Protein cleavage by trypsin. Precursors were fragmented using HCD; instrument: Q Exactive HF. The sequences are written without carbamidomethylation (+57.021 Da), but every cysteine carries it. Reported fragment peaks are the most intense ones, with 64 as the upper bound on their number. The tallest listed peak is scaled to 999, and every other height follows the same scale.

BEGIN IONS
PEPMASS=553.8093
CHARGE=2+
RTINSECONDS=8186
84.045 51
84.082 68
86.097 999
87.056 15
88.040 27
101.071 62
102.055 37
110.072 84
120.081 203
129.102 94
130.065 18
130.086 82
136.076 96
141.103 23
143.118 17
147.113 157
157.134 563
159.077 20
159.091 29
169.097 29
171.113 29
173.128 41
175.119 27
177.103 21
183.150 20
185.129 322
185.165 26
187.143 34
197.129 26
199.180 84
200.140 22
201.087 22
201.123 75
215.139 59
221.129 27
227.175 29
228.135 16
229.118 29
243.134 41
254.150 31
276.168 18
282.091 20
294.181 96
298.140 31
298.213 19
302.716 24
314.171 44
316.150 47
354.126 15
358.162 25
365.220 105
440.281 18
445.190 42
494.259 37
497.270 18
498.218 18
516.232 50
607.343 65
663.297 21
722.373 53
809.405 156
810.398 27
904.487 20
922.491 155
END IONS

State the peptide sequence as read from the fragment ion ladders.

The precursor's neutral mass is 1105.604 Da, given m/z 553.8093 and charge 2+.

y series, reading in from the C-terminus, initial value water plus a proton (19.018):
y1 147.113: +128.095 = K
y2 294.181: +147.068 = F
y3 365.220: +71.039 = A
y4 494.259: +129.039 = E
y5 607.343: +113.084 = L/I
y6 722.373: +115.030 = D
y7 809.405: +87.032 = S
y8 922.491: +113.086 = L/I
Taking the last y ion from MH+ leaves 184.12 = a gap consistent with A + L/I

b ions, from the N-terminus, starting at a proton (1.007):
b2 185.129: +184.122 = a gap consistent with A + L/I
b3 298.213: +113.084 = L/I

From these steps alone: [184.122 Da]LSDLEAFK. Each L may be isoleucine.

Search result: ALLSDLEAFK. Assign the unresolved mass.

Gap 184.122 -> AL (184.121)
Calculated mass 1105.602 Da; observed 1105.604 Da.

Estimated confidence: high, 99%
Peaks accounted for:
  147.11 y1
  294.18 y2
  365.22 y3
  494.26 y4
  607.34 y5
  722.37 y6
  809.41 y7
  922.49 y8
  185.13 b2
  298.21 b3
  129.10 y1-H2O
  130.09 y1-NH3
  904.49 y8-H2O
  157.13 a2
  173.13 int. LS-CO
  199.18 int. LL-CO
  201.09 int. EA
  201.12 int. LS
  215.14 int. LE-CO
  227.18 int. LL
  229.12 int. DL
  243.13 int. LE
  298.14 int. LSD-H2O
  314.17 int. LEA
  316.15 int. LSD
  358.16 int. DLE
  445.19 int. SDLE
  84.05 imm E-H2O
  84.08 imm K-NH3
  86.10 imm L/I
  88.04 imm D
  102.06 imm E
  120.08 imm F